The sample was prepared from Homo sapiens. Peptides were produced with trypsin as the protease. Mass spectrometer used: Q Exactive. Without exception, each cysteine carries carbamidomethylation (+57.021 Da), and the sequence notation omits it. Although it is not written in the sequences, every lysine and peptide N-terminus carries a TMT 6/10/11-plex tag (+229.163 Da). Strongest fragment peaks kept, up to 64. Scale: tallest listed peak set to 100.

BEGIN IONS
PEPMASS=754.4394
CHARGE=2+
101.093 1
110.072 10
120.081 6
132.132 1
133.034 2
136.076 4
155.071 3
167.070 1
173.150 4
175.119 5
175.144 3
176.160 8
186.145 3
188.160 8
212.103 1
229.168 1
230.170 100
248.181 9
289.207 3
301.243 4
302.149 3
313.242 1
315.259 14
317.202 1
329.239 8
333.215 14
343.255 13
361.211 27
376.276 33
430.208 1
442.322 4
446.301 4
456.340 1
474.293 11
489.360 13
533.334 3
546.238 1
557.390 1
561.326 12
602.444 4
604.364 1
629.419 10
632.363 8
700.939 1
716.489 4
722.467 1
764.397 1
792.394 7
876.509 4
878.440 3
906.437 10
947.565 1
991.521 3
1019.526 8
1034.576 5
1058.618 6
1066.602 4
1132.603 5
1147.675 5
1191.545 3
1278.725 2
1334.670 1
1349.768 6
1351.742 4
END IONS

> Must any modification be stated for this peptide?
No, there is none to report.

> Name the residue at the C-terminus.
Lysine, K.

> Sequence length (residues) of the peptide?
9 residues long.

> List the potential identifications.
MLSACNLLK [high, 99%]

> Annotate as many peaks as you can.
| m/z | ion |
|---|---|
| 230.170 | whole tag |
| 376.276 | y1 |
| 361.211 | b1 |
| 333.215 | a1 |
| 489.360 | y2 |
| 561.326 | b3 |
| 474.293 | b2 |
| 906.437 | b6 |
| 632.363 | b4 |
| 1019.526 | b7 |
| 792.394 | b5 |
| 1034.576 | y7 |
| 1147.675 | y8 |
| 1132.603 | b8 |
| 602.444 | y3 |
| 876.509 | y5 |
| 716.489 | y4 |
| 446.301 | a2 |
| 878.440 | a6 |
| 533.334 | a3 |
| 991.521 | a7 |
| 764.397 | a5 |
| 947.565 | y6 |

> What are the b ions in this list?
b1, b2, b3, b4, b5, b6, b7 and b8.